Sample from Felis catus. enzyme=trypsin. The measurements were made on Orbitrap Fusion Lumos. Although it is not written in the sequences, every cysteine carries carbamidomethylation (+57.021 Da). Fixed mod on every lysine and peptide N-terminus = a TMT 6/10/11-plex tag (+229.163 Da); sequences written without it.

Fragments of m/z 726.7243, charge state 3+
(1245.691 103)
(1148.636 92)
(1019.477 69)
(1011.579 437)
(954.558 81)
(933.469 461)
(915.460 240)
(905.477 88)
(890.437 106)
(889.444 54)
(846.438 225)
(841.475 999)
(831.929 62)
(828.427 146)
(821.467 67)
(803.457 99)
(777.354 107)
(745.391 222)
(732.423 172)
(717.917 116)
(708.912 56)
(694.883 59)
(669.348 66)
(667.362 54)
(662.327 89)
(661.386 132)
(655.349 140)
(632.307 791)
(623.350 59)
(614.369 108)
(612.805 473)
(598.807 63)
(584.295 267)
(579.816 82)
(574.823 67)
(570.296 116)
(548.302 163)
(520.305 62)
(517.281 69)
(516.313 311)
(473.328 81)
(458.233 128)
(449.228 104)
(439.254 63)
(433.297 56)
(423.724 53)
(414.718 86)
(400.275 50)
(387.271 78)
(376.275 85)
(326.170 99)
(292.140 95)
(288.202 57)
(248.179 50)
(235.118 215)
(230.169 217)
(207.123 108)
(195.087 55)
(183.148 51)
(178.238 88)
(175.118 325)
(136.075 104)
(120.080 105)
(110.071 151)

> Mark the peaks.
175.118 y1 +R, 516.313 y4 +LLD, 841.475 y7 +PLD, 954.558 y8 +I, 1011.579 y9 +G, 1148.636 y10 +H, 574.823 y10^2, 1245.691 y11 +P, 623.350 y11^2, 517.281 b3 +GTE, 632.307 b4 +D, 745.391 b5 +I, 846.438 b6 +T, 933.469 b7 +S, 584.295 b9^2 +PH, 612.805 b10^2 +G, 669.348 b11^2 +I, 831.929 b14^2 +PLD, 828.427 b6-H2O, 915.460 b7-H2O, 905.477 a7, 195.087 int HG, 207.123 int PH-CO, 235.118 int PH, 292.140 int PHG, 326.170 int PLD, 439.254 int IPLD, 667.362 int PLDLLD, 110.071 imm(H), 230.169 intact tag

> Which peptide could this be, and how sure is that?
GTEDITSPHGIPLDLLDR (confident)

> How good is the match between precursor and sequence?
Since the calculated m/z is 726.7250, the error works out to -0.9 ppm.

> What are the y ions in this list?
y1, y4, y7, y8, y9, y10 and y11.

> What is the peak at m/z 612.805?
The ion b10^2 accounts for m/z 612.805: the first 10 residues (GTEDITSPHG), charge 2+.